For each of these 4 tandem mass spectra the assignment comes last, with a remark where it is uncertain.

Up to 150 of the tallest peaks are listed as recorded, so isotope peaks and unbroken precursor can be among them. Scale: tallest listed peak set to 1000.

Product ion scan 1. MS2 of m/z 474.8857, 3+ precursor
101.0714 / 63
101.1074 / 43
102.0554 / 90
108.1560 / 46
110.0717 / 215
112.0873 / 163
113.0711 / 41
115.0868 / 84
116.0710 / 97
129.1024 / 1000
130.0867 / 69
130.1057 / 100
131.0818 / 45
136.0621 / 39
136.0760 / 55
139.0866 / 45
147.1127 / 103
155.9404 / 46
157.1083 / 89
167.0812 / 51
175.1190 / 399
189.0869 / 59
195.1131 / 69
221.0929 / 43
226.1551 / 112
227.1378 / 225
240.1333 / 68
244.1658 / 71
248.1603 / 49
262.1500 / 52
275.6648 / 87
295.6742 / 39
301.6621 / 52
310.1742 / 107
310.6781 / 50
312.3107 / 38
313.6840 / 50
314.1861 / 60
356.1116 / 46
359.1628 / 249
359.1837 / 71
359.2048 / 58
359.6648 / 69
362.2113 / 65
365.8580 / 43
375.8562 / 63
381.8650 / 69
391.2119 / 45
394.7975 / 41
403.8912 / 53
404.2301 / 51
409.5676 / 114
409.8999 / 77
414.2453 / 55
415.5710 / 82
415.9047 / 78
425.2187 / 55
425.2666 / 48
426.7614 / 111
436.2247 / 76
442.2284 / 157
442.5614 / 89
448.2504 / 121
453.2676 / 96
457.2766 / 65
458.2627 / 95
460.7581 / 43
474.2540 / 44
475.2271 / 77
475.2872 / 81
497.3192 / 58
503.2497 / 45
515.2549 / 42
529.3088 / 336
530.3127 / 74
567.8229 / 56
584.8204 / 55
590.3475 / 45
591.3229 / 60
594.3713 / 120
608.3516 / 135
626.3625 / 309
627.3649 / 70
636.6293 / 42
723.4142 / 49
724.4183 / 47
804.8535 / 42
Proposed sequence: unknown

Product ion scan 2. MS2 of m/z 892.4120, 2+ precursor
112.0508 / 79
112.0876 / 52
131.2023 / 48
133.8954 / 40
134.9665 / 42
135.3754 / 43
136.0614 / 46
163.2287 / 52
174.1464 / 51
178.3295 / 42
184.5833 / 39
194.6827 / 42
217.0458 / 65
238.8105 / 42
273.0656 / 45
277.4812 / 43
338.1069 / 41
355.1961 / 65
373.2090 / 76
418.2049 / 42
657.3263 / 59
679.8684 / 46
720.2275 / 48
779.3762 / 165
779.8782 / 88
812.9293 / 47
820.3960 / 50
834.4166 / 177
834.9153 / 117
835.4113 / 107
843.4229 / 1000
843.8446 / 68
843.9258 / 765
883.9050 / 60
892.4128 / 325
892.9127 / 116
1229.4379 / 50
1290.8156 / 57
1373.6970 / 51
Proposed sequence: unidentified

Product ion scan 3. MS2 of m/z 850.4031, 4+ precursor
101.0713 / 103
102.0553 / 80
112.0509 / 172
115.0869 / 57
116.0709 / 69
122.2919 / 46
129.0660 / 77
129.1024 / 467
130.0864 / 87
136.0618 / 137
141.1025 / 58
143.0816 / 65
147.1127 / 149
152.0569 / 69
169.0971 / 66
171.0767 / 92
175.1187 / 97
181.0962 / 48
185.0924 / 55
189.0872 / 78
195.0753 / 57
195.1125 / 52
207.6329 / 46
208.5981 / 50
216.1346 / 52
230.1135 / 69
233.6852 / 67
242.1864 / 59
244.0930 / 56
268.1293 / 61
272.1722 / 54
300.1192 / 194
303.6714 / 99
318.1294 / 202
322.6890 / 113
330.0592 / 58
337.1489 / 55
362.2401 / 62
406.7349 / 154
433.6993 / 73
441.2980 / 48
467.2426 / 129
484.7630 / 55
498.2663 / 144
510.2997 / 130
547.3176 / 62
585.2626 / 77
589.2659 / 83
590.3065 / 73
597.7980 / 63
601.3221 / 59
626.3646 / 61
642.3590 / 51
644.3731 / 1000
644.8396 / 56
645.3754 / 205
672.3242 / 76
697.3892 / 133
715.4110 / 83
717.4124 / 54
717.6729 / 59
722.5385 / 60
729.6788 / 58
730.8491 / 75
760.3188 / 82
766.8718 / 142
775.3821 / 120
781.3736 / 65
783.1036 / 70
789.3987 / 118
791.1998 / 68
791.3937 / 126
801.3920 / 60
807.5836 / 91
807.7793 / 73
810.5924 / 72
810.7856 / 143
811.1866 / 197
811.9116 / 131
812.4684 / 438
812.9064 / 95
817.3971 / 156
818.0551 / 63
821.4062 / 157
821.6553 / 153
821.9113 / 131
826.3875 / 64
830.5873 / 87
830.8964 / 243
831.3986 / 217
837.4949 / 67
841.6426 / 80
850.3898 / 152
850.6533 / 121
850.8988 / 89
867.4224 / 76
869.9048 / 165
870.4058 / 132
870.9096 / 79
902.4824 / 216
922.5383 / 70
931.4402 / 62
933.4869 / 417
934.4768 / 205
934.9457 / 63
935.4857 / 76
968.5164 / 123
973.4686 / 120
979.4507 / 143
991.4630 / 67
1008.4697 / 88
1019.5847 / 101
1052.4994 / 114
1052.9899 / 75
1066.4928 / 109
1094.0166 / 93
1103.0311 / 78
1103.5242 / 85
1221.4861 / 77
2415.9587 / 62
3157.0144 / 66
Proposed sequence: STELKTEIKEEEDQPSTSATQSS[+79.9663]PAPGQSKK - 95%
Modified residues: phosphorylation on S23 | Matched intensity: 49% | Species: Homo sapiens
Ions assigned: 101.07 imm Q, 102.06 imm E, 129.10 y1-H2O, 130.09 y1-NH3, 141.10 PA-CO internal, 147.11 y1, 169.10 PA internal, 171.08 b2-H2O, 185.09 PS internal, 189.09 b2, 216.13 SK internal, 230.11 TQ internal, 242.19 LK internal, 244.09 DQ internal, 300.12 b3-H2O, 318.13 b3, 322.69 y6^2, 362.24 y3, 406.73 y8^2, 484.76 y10-H3PO4^2, 498.27 PGQSK internal, 547.32 y5, 589.27 y11-NH3^2, 626.36 y6-H2O, 644.37 y6, 644.84 b11^2, 645.38 y6 iso1, 715.41 y7, 766.87 b13^2, 789.40 b7, 812.47 y8, 830.90 b14^2, 831.40 b14^2 iso1, 869.90 y17^2, 870.41 y17^2 iso1, 870.91 y17^2 iso2, 902.48 b8, 968.52 y10-H3PO4, 973.47 b17^2, 1008.47 b18-NH3^2, 1052.50 b19^2, 1052.99 b19^2 iso1, 1066.49 y10, 1094.02 b20-H2O^2, 1103.03 b20^2, 1103.52 b20^2 iso1

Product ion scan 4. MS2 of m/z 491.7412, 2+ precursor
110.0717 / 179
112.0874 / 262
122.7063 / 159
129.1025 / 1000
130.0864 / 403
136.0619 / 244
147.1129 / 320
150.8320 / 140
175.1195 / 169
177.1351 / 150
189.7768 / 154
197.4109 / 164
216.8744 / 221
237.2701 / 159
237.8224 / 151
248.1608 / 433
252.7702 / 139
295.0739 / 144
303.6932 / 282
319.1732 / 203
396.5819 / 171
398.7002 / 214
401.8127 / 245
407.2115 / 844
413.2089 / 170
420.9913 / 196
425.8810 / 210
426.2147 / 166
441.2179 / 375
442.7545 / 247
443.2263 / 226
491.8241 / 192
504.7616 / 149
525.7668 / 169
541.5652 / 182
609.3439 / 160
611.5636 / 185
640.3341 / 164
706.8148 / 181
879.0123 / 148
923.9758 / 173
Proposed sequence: no reliable match

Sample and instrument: The material is from Homo sapiens. Sample conditions: material: cultured cells (cell line). Instrument = Q Exactive HF.